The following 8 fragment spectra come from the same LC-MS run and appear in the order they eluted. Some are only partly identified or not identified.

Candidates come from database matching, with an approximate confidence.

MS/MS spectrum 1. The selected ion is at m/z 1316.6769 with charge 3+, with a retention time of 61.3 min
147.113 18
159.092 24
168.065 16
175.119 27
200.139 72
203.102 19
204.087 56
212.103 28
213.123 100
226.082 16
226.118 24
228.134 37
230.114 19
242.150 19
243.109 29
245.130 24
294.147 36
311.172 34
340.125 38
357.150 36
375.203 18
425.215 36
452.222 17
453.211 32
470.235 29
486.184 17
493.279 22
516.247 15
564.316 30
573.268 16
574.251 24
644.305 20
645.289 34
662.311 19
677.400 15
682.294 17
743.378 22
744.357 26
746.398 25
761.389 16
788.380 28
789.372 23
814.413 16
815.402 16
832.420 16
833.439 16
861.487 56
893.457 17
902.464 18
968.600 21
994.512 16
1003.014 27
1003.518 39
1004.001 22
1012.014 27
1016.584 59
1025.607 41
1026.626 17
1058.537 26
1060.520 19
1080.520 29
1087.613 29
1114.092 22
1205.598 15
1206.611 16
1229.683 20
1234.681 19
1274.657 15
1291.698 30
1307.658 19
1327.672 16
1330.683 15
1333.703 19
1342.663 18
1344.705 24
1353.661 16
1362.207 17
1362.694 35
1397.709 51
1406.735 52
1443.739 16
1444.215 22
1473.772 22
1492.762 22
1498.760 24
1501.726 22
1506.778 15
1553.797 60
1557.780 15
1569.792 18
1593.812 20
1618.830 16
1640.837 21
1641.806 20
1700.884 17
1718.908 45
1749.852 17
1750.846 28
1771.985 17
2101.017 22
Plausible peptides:
1. QTVFDAVALDYPNVTVITDATAAATPEIHTANILDM(ox)K picked at isotope +2 (prob. 55%)
2. QTVFDAVALDYPN(deam)VTVITDATAAATPEIHTANILDM(ox)K picked at isotope +1 (prob. 30%)
Deamidation and a 13C precursor both add about 1 Da.
Neutral mass: 3947.009 Da (M+2 peak)
Peak annotations (top candidate): 1397.709: y12+, 294.147: y2+, 311.172: b3-H2O+, 645.289: b6-NH3+, 212.103: b2-H2O+, 1058.537: y9+, 744.357: b7-NH3+, 1498.760: y13+, 574.251: b5-NH3+, 743.378: b7-H2O+, 1640.837: y15+, 644.305: b6-H2O+, 1060.520: b10+, 230.114: b2+, 242.150: int(AVA), 662.311: b6+, 1569.792: y14+, 147.113: y1+, 375.203: y6++, 1362.207: y26++, 1443.739: y27++, 761.389: b7+, 1206.611: y34+++, 573.268: b5-H2O+, 815.402: b8-NH3+, 1353.661: y26-NH3++, 832.420: b8+, 814.413: b8-H2O+, 1205.598: b11-H2O+, 1557.780: y29++

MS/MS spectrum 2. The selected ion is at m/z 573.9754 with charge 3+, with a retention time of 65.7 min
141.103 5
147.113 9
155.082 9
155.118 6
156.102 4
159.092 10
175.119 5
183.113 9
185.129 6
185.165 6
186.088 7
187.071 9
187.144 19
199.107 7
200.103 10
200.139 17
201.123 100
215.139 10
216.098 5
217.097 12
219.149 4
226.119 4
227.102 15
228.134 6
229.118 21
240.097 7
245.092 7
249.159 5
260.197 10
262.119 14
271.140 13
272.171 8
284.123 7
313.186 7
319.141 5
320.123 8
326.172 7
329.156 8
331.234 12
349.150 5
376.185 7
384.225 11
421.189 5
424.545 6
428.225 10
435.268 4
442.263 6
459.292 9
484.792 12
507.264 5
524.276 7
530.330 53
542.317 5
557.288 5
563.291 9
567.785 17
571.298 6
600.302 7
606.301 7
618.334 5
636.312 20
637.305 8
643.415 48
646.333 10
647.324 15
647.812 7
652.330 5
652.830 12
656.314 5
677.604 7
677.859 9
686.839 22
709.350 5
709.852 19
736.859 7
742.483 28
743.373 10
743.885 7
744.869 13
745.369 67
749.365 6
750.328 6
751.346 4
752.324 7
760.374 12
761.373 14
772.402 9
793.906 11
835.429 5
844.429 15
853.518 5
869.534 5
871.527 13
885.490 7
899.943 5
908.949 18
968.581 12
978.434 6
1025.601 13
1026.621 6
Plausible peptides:
1. N(deam)IFN(deam)GFGPEVIAQALK (prob. 65%)
2. N(deam)IFNGFGPEVIAQALK picked at isotope +1 (prob. 25%)
3. NIFN(deam)GFGPEVIAQALK picked at isotope +1 (prob. 5%)
Deamidation and a 13C precursor both add about 1 Da.
Neutral mass: 1718.904 Da
Peak annotations (top candidate): 201.123: a2+, 530.330: y5+, 643.415: y6+, 742.483: y7+, 229.118: b2+, 262.119: int(GFG), 1025.601: y10+, 871.527: y8+, 271.140: int(AQA), 968.581: y9+, 331.234: y3+, 484.792: y9++, 384.225: int(IAQA), 260.197: y2+, 147.113: y1+, 459.292: y4+, 320.123: int(FN(deam)G), 376.185: b3+, 284.123: int(GPE), 326.172: int(PEV), 752.324: b7+, 313.186: int(IAQ), 442.263: y4-NH3+, 853.518: y8-H2O+

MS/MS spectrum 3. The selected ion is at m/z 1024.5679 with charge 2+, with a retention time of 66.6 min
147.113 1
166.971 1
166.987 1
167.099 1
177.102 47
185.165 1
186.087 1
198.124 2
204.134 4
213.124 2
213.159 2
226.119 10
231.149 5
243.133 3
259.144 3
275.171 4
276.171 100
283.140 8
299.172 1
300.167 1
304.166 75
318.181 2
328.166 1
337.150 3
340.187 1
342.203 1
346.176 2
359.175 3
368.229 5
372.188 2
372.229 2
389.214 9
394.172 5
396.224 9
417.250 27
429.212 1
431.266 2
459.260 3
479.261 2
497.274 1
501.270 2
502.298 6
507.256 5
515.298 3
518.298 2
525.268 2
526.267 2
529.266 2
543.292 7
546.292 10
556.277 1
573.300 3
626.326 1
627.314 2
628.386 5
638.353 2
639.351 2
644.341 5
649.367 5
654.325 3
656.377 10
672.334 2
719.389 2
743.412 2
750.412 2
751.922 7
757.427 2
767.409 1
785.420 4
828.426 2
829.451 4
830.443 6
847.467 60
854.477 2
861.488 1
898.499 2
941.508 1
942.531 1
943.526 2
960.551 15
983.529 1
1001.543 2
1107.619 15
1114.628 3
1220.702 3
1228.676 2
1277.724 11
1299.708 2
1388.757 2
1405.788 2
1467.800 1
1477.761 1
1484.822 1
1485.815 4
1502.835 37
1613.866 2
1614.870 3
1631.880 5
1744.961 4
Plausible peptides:
1. (cam)-FVIEPQGLFLPTFLNAGK (prob. 70%)
Neutral mass: 2047.121 Da
Peak annotations: 276.171: a2+, 304.166: b2+, 847.467: y8+, 177.102: a1+, 1502.835: y14+, 417.250: b3+, 960.551: y9+, 1107.619: y10+, 1277.724: y12+, 656.377: int(PQGLFL), 226.119: int(PQ), 546.292: b4+, 389.214: y4+, 396.224: int(PQGL), 283.140: int(PQG), 751.922: y14++, 543.292: int(PQGLF), 502.298: y5+, 830.443: y8-NH3+, 649.367: y6+, 1631.880: y15+, 644.341: int(PTFLNA), 1744.961: y16+, 1485.815: y14-NH3+, 275.171: y3+, 829.451: y8-H2O+, 204.134: y2+, 243.133: int(IE), 1220.702: y11+, 573.300: int(PTFLN), 1614.870: y15-H2O+ isotope, 459.260: int(FLPT), 828.426: b7+, 1613.866: y15-H2O+, 431.266: int(GLFL), 318.181: int(GLF), 198.124: int(PQ-CO), 346.176: int(PTF), 750.412: y7+, 1388.757: y13-NH3+, 943.526: y9-NH3+, 518.298: a4+, 1405.788: y13+, 743.412: y14-NH3++, 213.159: int(VI), 372.188: y4-NH3+, 299.172: int(QGL), 328.166: int(PTF-H2O), 1484.822: y14-H2O+, 941.508: b8+, 342.203: int(VIE), 186.087: int(QG), 185.165: int(VI-CO), 147.113: y1+, 340.187: int(IEP)

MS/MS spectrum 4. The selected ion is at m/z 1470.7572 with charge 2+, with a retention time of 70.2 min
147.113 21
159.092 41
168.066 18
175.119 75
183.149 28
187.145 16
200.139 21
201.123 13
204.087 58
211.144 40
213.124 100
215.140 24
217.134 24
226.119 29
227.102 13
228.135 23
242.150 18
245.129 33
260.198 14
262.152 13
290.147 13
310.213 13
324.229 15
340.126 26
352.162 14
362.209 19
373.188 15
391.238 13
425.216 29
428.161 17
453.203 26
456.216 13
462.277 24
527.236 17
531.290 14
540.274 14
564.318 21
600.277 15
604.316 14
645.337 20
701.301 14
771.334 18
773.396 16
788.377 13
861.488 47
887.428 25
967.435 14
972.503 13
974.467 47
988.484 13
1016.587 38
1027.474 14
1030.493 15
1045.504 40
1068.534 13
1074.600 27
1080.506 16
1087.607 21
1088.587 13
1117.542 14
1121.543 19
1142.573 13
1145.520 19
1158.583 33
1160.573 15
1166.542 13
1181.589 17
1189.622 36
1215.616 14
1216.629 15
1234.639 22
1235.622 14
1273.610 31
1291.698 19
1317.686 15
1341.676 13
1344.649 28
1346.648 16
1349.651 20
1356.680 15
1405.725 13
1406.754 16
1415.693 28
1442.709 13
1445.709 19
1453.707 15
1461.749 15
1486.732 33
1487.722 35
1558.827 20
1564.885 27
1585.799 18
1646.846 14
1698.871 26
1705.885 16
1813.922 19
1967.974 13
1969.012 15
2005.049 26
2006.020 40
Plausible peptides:
1. TRGIVESFAIDQQLFFDYFTVAMIK picked at isotope +1 (prob. 85%)
Formula: C138H207N31O38S
Cleavages seen: 12 of 24
Neutral mass: 2939.500 Da (M+1 peak)
Residues the ladder does not order: T1-R2, G3-E6, S7-I10, Q13-L14, F16-D17, Y18-V21
Peak annotations: 1189.622: b11+, 1074.600: b10+, 462.277: y4+, 1234.639: y10+, 147.113: y1+, 1558.827: b14+, 1181.589: b20-NH3++, 1705.885: b15+, 1317.686: b12+, 1461.749: precursor-NH3++, 1216.629: y10-H2O+, 260.198: y2+, 1967.974: b17+, 391.238: y3+, 1341.676: y23++, 1142.573: y19++

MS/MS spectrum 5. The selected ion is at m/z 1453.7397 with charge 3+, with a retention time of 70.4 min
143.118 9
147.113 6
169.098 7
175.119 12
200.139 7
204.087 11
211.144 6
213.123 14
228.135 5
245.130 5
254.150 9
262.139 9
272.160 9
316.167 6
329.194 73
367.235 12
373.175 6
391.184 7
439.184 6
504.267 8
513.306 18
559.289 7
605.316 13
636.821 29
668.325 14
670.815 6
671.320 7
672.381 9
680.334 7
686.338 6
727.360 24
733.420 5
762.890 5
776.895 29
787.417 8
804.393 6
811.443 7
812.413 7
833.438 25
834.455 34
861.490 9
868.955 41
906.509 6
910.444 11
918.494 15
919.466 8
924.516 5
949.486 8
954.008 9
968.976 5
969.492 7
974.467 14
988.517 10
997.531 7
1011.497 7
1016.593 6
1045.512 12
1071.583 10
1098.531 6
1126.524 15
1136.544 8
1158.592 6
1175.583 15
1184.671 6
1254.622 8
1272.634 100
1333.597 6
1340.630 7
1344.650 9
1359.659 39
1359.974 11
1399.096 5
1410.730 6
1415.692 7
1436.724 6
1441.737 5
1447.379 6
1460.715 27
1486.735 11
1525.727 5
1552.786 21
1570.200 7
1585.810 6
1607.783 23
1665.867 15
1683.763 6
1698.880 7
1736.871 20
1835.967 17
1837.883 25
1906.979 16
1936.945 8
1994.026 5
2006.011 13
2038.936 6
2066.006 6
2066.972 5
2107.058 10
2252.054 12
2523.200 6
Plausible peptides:
1. YGFTAVDRPEGFLVLAVASLGEEVTEFTSPPEDTKTLEDK picked at isotope +1 (prob. 99%)
Formula: C196H301N45O67
Cleavages seen: 26 of 39
Neutral mass: 4358.197 Da (M+1 peak)
Residues the ladder does not order: Y1-R8, P9-E10, G11-F12, G21-E22, T25-E26, P31-E32, T34-K35
Peak annotations: 1272.634: y11+, 868.955: b16++, 1359.659: y12+, 834.455: y7+, 776.895: b14++, 636.821: y11++, 1460.715: y13+, 833.438: b15++, 1837.883: y16+, 727.360: b13++, 1607.783: y14+, 1552.786: b14+, 1835.967: b17+, 1126.524: y20++, 1665.867: b15+, 1175.583: y10+, 918.494: b17++, 668.325: int(PPEDTK), 605.316: y5+, 2252.054: y20+, 910.444: b8+, 988.517: b19-H2O++, 262.139: y2+, 272.160: int(TAV), 954.008: b18++, 254.150: int(TAV-H2O), 1254.622: y11-H2O+, 1136.544: b10+, 1936.945: y17+, 504.267: y4+, 949.486: y8+, 997.531: b19++, 671.320: b12++ isotope, 1340.630: b12+, 680.334: y12++, 391.184: y3+, 2066.006: y18+, 670.815: b12++, 804.393: y14++, 147.113: y1+, 439.184: int(PPED), 373.175: y3-H2O+, 1447.379: precursor-H2O+++, 2523.200: y23+, 1994.026: b19+, 968.976: y17++

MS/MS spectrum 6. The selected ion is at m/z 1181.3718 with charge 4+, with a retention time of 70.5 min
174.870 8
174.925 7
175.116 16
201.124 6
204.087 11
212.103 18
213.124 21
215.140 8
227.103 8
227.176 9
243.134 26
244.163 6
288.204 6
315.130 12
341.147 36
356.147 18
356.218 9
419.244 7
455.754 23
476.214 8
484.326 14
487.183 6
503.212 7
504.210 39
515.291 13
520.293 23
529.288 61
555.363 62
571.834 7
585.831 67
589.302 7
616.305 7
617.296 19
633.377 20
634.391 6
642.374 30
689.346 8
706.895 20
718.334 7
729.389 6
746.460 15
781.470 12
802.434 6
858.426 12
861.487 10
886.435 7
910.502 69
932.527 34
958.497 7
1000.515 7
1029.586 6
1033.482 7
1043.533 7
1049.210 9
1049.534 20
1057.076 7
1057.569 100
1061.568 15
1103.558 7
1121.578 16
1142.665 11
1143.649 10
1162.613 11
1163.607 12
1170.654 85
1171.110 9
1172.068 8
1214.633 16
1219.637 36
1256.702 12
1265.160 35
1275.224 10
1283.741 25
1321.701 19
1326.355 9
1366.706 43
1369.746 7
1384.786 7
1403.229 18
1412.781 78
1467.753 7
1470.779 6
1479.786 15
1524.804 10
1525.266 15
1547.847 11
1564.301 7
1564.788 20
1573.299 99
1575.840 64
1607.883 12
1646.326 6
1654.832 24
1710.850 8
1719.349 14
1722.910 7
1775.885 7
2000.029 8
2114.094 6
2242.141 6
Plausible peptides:
1. RTLLAPEEFLLEYPNEYITSVELNYDKIFGTEGEIITMLR picked at isotope +2 (prob. 99%)
Formula: C216H335N49O67S
Cleavages seen: 30 of 39
Neutral mass: 4721.458 Da (M+2 peak)
Residues the ladder does not order: R1-L4, P6-E8, P14-N15, E22-L23, N24-Y25, G33-E34
Peak annotations: 1057.569: b9+, 1573.299: y27++, 1170.654: b10+, 1412.781: b12+, 910.502: b8+, 585.831: b10++, 1575.840: b13+, 555.363: b5+, 529.288: b9++, 1366.706: y12+, 504.210: int(EYPN), 1219.637: y11+, 341.147: int(PNE), 1265.160: y22++, 932.527: y8+, 642.374: b11++, 243.134: int(LE), 1283.741: b11+, 1654.832: y28++, 455.754: b8++, 520.293: y4+, 706.895: b12++, 633.377: y5+, 1564.788: y27-NH3++, 1321.701: y23++, 617.296: int(PNEYI), 356.147: int(PEE), 212.103: int(PN), 1403.229: y24++, 1214.633: y21++, 175.116: y1+, 1121.578: y19++, 1479.786: y13+, 1061.568: y9+, 746.460: y6+, 1719.349: y29++, 484.326: b4+, 1163.607: y10+ isotope, 1607.883: y14+, 1162.613: y10+, 1547.847: a13+, 1142.665: a10+, 1049.210: y27+++, 356.218: int(LLE), 1171.110: y20++, 227.176: int(LL), 1710.850: y29-NH3++, 215.140: int(TL), 2000.029: y17+, 227.103: int(PE), 1722.910: y15+, 1103.558: y28+++, 1467.753: y25++, 1775.885: y30++, 419.244: y3+, 1384.786: a12+, 503.212: int(PEEF), 1000.515: y17++, 958.497: b16++, 1564.301: y27-H2O++, 288.204: y2+, 2242.141: y19+, 729.389: int(PEEFLL), 1646.326: y28-NH3++

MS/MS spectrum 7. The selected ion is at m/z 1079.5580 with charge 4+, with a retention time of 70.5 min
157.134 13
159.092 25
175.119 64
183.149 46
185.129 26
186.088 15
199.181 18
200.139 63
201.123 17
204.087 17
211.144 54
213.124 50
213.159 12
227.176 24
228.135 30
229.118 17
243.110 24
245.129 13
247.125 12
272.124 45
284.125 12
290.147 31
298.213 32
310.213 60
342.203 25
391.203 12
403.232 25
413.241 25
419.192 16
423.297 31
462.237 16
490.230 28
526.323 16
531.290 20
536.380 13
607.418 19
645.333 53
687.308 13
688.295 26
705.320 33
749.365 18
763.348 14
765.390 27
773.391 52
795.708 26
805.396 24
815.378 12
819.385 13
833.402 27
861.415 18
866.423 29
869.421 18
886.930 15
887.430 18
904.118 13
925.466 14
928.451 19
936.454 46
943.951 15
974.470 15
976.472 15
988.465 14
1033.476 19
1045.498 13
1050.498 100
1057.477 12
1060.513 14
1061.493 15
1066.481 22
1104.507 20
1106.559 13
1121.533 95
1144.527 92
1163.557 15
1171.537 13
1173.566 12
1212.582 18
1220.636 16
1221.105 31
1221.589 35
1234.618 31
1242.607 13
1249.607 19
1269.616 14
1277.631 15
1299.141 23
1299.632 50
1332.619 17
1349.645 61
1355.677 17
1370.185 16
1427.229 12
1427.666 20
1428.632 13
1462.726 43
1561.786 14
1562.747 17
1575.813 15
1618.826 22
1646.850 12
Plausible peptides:
1. GDVFANTPGSAHWIYNSGEQPLVIIALLDIANYQNQLDR picked at isotope +2 (prob. 95%)
Formula: C194H294N52O60
Cleavages seen: 21 of 38
Neutral mass: 4314.203 Da (M+2 peak)
Residues the ladder does not order: G1-V3, N6-T7, P8-Q20, P21-L22, V23-I24
Peak annotations: 1050.498: y8+, 1121.533: y9+, 175.119: y1+, 1349.645: y11+, 310.213: int(PLV), 645.333: y5+, 773.391: y6+, 936.454: y7+, 272.124: b3+, 1462.726: y12+, 705.320: b7+, 298.213: int(IIA), 290.147: y2+, 423.297: int(PLVI), 1234.618: y10+, 490.230: b5+, 688.295: b7-NH3+, 403.232: y3+, 159.092: W immonium, 413.241: int(ALLD), 342.203: int(LLD), 1066.481: b20++, 531.290: y4+, 1104.507: y9-NH3+, 1033.476: y8-NH3+, 607.418: int(PLVIIA), 1332.619: y11-NH3+, 462.237: a5+, 419.192: b4+, 1575.813: y13+, 1277.631: b24++, 536.380: int(PLVII), 1171.537: b22++, 687.308: b7-H2O+, 1057.477: b20-H2O++, 1646.850: y14+

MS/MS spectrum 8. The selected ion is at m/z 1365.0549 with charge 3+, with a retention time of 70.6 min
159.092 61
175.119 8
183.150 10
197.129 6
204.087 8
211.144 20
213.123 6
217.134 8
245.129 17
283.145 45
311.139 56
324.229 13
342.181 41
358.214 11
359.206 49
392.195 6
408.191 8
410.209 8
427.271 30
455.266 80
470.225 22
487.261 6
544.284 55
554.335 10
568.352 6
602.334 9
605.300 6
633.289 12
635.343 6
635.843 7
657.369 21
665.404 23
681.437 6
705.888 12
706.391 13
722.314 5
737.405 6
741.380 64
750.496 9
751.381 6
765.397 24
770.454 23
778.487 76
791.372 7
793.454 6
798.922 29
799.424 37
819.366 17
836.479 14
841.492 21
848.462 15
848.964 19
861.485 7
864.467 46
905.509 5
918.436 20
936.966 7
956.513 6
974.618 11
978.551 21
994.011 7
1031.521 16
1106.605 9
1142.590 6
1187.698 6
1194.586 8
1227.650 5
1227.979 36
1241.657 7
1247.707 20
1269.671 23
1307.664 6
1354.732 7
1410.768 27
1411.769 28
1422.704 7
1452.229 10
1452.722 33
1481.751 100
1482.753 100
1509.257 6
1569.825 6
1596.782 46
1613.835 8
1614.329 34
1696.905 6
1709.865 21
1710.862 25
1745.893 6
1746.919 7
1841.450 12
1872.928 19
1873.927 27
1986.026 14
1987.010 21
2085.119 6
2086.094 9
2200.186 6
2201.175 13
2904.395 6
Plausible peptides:
1. FYVPPFLPIIPVTGDYWVLYIDPDYQHALIGQPSR picked at isotope +3 (prob. 99%)
Formula: C200H285N43O50
Cleavages seen: 20 of 34
Neutral mass: 4092.143 Da (M+3 peak)
Residues the ladder does not order: F1-Y2, P4-F6, P8-I10, P11-V18, P23-D24, P33-S34
Peak annotations: 1482.753: y13+ isotope, 1481.751: y13+, 455.266: int(PPFL), 741.380: y13++, 159.092: W immonium, 311.139: b2+, 544.284: y5+, 359.206: y3+, 1596.782: y14+, 864.467: b7+, 283.145: a2+, 342.181: y3-NH3+, 1227.979: y32+++ isotope, 1614.329: y28++ isotope, 1452.722: y25++ isotope, 1873.927: y16+ isotope, 1710.862: y15+ isotope, 770.454: y7+, 1269.671: y11+, 665.404: int(PPFLPI), 470.225: int(PVTGD), 978.551: y9+, 841.492: y8+, 657.369: y6+, 1709.865: y15+, 211.144: int(LP), 1872.928: y16+, 245.129: int(PF), 1986.026: y17+, 324.229: int(LPI), 2201.175: b19-H2O+ isotope, 633.289: int(PVTGDY), 358.214: int(PFL), 1452.229: y25++, 183.150: int(LP-CO), 1106.605: y10+, 1613.835: y28++, 175.119: y1+, 410.209: b3+, 217.134: int(PF-CO), 635.843: y11++ isotope, 936.966: y16++, 392.195: b3-H2O+, 2200.186: b19-H2O+, 635.343: y11++, 681.437: int(PFLPII), 487.261: y4+, 197.129: int(VP), 751.381: b6+, 1187.698: b10+, 568.352: int(PFLPI), 1227.650: y32+++

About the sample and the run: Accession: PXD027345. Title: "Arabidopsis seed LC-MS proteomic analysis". Sample from Arabidopsis thaliana. The sample: strain: Columbia-0; material: germinating seeds; genotype: wild type; extract: total protein, chloroform/methanol precipitation, tryptic digest. Proteolytic enzyme: trypsin. Fragmentation: HCD; instrument: Q Exactive HF.